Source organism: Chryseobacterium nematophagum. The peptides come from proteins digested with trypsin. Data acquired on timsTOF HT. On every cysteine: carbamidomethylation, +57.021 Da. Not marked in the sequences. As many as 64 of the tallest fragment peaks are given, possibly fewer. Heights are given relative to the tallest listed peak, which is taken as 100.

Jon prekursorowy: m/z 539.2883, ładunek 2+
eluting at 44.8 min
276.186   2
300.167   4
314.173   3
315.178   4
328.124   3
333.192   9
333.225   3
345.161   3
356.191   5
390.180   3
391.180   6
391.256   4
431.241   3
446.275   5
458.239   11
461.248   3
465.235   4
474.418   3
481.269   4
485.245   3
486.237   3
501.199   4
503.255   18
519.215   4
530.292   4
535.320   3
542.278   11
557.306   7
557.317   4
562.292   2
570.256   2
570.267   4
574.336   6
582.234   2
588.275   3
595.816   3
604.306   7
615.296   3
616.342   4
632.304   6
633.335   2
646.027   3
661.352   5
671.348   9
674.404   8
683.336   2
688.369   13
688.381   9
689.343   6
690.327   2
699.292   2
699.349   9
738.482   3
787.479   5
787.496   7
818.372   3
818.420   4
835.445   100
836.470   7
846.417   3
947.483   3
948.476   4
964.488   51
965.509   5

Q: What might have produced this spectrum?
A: IEFNQLWK
Estimated confidence: very strong, 99%
Alternative assignments: -

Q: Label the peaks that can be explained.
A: 835.445 = y6, 964.488 = y7, 333.192 = y2, 671.348 = y5-NH3, 688.381 = y5, 604.306 = a5, 557.306 = y4-NH3, 632.304 = b5, 574.336 = y4, 356.191 = int NQL, 446.275 = y3, 818.420 = y6-NH3, 486.237 = b4-H2O, 390.180 = int FNQ

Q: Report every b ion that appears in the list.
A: b5.

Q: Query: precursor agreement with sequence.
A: Theory gives m/z 539.2900; the error is then -3.2 ppm.